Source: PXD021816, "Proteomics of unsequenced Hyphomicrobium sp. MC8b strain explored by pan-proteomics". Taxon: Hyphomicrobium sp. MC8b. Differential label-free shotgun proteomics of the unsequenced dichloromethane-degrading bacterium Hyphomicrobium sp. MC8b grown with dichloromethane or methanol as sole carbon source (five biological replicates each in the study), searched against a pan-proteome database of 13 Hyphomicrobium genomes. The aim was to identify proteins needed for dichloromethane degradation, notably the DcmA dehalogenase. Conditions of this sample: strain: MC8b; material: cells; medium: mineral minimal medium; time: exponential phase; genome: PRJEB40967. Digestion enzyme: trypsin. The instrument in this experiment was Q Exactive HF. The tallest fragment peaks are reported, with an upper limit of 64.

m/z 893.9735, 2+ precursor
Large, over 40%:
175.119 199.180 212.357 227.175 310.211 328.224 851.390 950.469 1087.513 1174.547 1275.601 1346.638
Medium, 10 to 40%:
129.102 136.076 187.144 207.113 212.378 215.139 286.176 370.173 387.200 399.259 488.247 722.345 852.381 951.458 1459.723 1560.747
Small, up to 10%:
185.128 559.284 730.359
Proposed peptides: {"ILTIATSHVEYATPN[Deamidated]R": "secure, 98%"}
Mods: deamidation on N15
Mass error: +3.5 ppm
Matched intensity: 89%
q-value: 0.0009
Order not fixed by the main ion series: P14-N15
Peak identities:
- 136.076: imm. Y
- 175.119: y1
- 185.128: internal IA
- 187.144: internal LT-28
- 199.180: a2
- 215.139: internal LT
- 227.175: b2
- 286.176: internal TIA
- 310.211: b3-18
- 328.224: b3
- 370.173: y3-17
- 387.200: y3
- 399.259: internal LTIA
- 488.247: y4
- 559.284: y5
- 722.345: y6
- 730.359: y13^2+
- 851.390: y7
- 950.469: y8
- 1087.513: y9
- 1174.547: y10
- 1275.601: y11
- 1346.638: y12
- 1459.723: y13
- 1560.747: y14